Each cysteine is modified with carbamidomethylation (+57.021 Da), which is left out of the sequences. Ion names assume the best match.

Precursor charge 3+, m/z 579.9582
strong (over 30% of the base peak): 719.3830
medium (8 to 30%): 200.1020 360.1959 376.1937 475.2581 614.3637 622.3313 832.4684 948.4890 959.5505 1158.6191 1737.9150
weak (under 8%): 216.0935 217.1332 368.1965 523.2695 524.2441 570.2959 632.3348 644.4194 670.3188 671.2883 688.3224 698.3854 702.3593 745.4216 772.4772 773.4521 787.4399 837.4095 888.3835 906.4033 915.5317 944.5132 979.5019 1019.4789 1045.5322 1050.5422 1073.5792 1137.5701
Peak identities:
  376.19 y3
  475.26 y4
  622.33 y5
  719.38 y6
  360.20 y6(2+)
  832.47 y7
  979.50 y8
  1050.54 y9
  1137.57 y10
  200.10 b2
  688.32 b7
  906.40 b9
  1019.48 b10
  702.36 y6-17
  1073.58 y10-64
  368.20 b4-18
  670.32 b7-18
  888.38 b9-18
Proposed peptide: AQSVSQSAM(+15.99)LPFVSNR
ID confidence: very high, 99%
Modified residues: oxidation on M9 | Molecular formula: C73H120N22O25S | Monoisotopic mass: 1736.8516 Da | Explained intensity: 64% | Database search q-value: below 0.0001 | Neutral mass: 1736.853 Da

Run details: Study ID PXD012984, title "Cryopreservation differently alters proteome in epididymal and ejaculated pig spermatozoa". The sample originates from Sus scrofa domesticus. Experimental condition: material: spermatozoa. Proteolysis was carried out with trypsin. The mass spectrometer used for acquisition was TripleTOF 5600.